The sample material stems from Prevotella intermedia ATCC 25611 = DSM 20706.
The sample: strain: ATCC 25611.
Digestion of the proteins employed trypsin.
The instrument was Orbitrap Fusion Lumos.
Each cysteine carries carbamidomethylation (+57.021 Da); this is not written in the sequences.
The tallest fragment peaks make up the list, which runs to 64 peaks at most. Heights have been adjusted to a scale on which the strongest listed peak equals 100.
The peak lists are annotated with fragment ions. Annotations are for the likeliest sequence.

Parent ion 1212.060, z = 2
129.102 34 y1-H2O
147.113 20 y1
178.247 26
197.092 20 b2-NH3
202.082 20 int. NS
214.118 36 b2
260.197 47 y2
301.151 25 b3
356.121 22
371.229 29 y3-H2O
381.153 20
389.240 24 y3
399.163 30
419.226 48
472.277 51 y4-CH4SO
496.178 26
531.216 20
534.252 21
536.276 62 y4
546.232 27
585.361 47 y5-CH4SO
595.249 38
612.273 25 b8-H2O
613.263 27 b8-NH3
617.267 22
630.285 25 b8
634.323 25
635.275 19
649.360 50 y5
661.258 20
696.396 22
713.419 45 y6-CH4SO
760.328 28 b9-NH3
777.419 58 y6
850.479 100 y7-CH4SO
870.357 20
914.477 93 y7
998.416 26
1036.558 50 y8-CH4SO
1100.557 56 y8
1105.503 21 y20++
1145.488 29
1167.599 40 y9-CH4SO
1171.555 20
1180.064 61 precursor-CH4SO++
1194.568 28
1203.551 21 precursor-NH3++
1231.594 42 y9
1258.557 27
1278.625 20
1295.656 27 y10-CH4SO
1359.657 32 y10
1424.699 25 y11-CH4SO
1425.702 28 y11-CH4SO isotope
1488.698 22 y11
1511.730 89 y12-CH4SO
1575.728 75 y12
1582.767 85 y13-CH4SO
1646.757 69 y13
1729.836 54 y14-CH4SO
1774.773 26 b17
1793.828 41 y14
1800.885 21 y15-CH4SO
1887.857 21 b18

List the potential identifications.
1. VNSGGGSAFASEQMWHQIM(ox)ELK - 0.99

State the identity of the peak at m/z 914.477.
Peak at m/z 914.477, assigned y7: the last 7 residues (HQIMELK), charge 1+.

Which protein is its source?
Signal peptide peptidase SppA (sppA, A0AAJ3RRQ2), residues 352 to 373; number of other genes with the same peptide: 2.

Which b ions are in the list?
b2, b3, b8, b17 and b18.

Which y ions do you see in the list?
y1, y2, y3, y4, y5, y6, y7, y8, y9, y10, y11, y12, y13, y14 and y20.